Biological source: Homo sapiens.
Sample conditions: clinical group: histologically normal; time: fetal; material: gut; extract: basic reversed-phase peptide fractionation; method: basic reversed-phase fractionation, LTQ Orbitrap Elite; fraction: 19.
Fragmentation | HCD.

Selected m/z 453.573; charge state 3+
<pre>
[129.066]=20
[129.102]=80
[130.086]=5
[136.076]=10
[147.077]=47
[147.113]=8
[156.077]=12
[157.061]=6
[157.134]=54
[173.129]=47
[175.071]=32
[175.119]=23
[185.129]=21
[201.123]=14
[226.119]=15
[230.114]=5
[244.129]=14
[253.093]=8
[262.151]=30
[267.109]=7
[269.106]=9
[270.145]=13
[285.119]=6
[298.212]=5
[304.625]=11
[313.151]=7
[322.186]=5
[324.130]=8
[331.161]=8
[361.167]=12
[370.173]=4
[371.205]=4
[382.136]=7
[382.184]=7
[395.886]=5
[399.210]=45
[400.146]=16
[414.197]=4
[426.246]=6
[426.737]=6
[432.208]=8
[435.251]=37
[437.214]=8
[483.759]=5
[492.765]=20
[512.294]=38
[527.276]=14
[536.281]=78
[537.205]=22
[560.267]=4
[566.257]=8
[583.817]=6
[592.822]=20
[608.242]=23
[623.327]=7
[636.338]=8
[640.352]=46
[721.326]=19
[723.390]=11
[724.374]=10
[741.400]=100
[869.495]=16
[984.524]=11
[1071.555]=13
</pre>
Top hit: SSLSDKTQLHSR (0.99)
PTMs: none | Formula: C55H95N19O21 | Calculated monoisotopic mass: 1357.6950 Da | Explained intensity: 65% | Backbone bonds with an ion: 11 of 11 | Organism: Homo sapiens | Observed mass: 1357.697 Da | Residues whose order the peaks leave open: none
Ions assigned: y1 = 175.12, y2 = 262.15, y3 = 399.21, y4 = 512.29, y5 = 640.35, y6 = 741.40, y6^2+ = 371.21, y7 = 869.50, y7^2+ = 435.25, y8 = 984.52, y8^2+ = 492.77, y9 = 1071.56, y9^2+ = 536.28, y10^2+ = 592.82, y11^2+ = 636.34, b2 = 175.07, y3-NH3 = 382.18, y5-NH3 = 623.33, y6-H2O = 723.39, y6-NH3 = 724.37, y7-H2O^2+ = 426.25, y7-NH3^2+ = 426.74, y8-H2O^2+ = 483.76, y9-H2O^2+ = 527.28, y10-H2O^2+ = 583.82, b2-H2O = 157.06, b3-H2O = 270.15, a2 = 147.08, SL-CO internal = 173.13, SL internal = 201.12, TQ internal = 230.11, DK internal = 244.13, SDK-H2O internal = 313.15, SDK internal = 331.16, SDKT internal = 432.21